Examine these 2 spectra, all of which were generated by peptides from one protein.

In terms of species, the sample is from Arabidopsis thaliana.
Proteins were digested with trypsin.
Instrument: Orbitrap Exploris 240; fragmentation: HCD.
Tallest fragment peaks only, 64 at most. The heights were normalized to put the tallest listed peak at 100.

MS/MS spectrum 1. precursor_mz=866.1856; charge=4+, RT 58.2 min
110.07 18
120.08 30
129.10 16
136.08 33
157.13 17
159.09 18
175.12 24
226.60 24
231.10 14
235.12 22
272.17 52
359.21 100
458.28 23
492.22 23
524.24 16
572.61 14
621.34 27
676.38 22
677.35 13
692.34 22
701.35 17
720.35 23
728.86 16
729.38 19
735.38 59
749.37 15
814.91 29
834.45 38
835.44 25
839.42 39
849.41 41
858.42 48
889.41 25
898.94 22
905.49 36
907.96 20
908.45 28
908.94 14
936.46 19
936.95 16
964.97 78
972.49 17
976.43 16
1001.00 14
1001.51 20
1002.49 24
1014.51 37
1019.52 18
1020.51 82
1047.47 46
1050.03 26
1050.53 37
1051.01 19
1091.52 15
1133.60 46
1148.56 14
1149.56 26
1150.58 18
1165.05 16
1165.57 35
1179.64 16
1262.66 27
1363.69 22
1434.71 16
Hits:
#1 RSAEYMTHAPLGSLNSVGGVATEIN(+0.98)AVNYVSPR (98%)
Fragment assignments: 110.07 immonium H, 136.08 immonium Y, 175.12 y(1), 231.10 internal TE, 272.17 y(2), 359.21 y(3), 458.28 y(4), 524.24 b(9) 2+, 572.61 b(16) 3+, 621.34 y(5), 692.34 b(13)-H2O 2+, 735.38 y(6), 749.37 b(14)-NH3 2+, 814.91 b(15) 2+, 834.45 y(7), 849.41 b(16)-H2O 2+, 858.42 b(16) 2+, 898.94 b(17)-H2O 2+, 905.49 y(8), 907.96 b(17) 2+, 936.46 b(18) 2+, 964.97 b(19) 2+, 976.43 b(8), 1002.49 y(9)-H2O, 1014.51 b(20) 2+, 1020.51 y(9), 1047.47 b(9), 1050.03 b(21) 2+, 1133.60 y(10), 1150.58 y(23)-H2O 2+, 1165.05 b(23) 2+, 1262.66 y(11), 1363.69 y(12), 1434.71 y(13)

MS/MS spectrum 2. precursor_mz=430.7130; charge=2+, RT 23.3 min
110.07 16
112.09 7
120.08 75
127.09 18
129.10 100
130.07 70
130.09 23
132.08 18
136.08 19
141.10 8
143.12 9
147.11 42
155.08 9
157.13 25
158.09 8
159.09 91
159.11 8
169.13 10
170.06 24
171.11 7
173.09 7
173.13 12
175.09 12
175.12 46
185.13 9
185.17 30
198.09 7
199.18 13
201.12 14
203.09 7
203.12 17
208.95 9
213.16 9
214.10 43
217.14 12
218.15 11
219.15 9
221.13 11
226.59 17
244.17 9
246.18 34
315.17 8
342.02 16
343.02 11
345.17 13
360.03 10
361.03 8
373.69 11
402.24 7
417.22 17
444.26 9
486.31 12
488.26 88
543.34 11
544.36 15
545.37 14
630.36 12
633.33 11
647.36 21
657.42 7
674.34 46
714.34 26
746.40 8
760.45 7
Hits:
#1 WWAGNAR (95%)
Fragment assignments: 112.09 immonium R-NH3, 158.09 y(1)-NH3, 159.09 immonium W, 175.12 y(1), 345.17 a(2), 417.22 y(4), 488.26 y(5), 674.34 y(6)

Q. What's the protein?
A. Photosystem II CP43 reaction center protein (psbC, P56778).

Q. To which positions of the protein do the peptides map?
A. WWAGNAR (35-41), RSAEYMTHAPLGSLNSVGGVATEINAVNYVSPR (391-423).

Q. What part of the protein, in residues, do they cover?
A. They cover 8% of the protein, 40 of its 473 residues.